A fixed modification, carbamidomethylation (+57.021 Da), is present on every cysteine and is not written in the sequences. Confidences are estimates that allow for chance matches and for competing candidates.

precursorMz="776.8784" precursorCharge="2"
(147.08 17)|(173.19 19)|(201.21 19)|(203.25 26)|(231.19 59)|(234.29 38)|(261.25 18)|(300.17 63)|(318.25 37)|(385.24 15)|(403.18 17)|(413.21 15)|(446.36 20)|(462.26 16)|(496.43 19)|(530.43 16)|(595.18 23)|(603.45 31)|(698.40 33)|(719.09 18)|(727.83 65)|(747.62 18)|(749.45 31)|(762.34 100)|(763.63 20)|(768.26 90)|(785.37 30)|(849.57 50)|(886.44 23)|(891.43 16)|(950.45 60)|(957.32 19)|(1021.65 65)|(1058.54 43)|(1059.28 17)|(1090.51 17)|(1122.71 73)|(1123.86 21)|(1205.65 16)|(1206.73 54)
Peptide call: TESITATSPASM[Oxidation]VGGK
ID confidence: 99%
Chemical formula: C63H109N17O26S
Theoretical neutral mass: 1551.7450 Da
Intensity explained: 53%
Protein's organism: Homo sapiens
Residues whose order the peaks leave open: T1-E2, P9-V13, G14-K16
What each peak is:
a2 203.25
b2 231.19
y3 261.25
b3-H2O 300.17
b3 318.25
b4-H2O 413.21
b6 603.45
y8 762.34
precursor-H2O²⁺ 768.26
y9 849.57
y10 950.45
y11 1021.65
y12 1122.71
y12+i 1123.86

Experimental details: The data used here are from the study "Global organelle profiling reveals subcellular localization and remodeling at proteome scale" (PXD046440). Species listed for the study: Homo sapiens and Human coronavirus OC43. The peptides result from digestion with trypsin. MS/MS on Orbitrap Fusion Lumos, fragmentation by HCD. The fragment scans are low resolution (about ±0.5 m/z).